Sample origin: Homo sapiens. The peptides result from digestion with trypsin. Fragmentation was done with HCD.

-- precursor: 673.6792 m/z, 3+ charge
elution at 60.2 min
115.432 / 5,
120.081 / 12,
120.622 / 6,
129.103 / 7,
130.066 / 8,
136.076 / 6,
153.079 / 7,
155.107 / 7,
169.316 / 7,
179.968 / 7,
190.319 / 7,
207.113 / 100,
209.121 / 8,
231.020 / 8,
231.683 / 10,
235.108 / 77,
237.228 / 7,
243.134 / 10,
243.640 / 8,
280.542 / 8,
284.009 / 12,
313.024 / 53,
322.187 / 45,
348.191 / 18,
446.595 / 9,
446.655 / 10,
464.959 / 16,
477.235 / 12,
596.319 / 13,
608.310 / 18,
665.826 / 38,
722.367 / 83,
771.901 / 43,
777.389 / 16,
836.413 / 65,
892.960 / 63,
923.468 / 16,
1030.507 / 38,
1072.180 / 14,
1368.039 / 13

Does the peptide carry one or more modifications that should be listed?
No.

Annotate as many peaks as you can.
  322.19 y2
  1030.51 y8
  608.31 y10++
  665.83 y11++
  722.37 y12++
  771.90 y13++
  836.41 y14++
  892.96 y15++
  235.11 b2
  348.19 b3
  477.24 b4
  207.11 a2
  243.13 internal LE
  120.08 imm. F

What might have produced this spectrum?
1. SFLEVLDGKIDDLHDFR 0.99

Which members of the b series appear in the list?
b2, b3 and b4.

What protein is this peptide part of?
Homer protein homolog 2 (HOMER2, Q9NSB8), residues 328 to 344.

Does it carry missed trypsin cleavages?
Missed cleavage count: 1; located after K9.

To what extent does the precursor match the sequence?
Compared with the calculated m/z (673.6776), the error amounts to +2.4 ppm.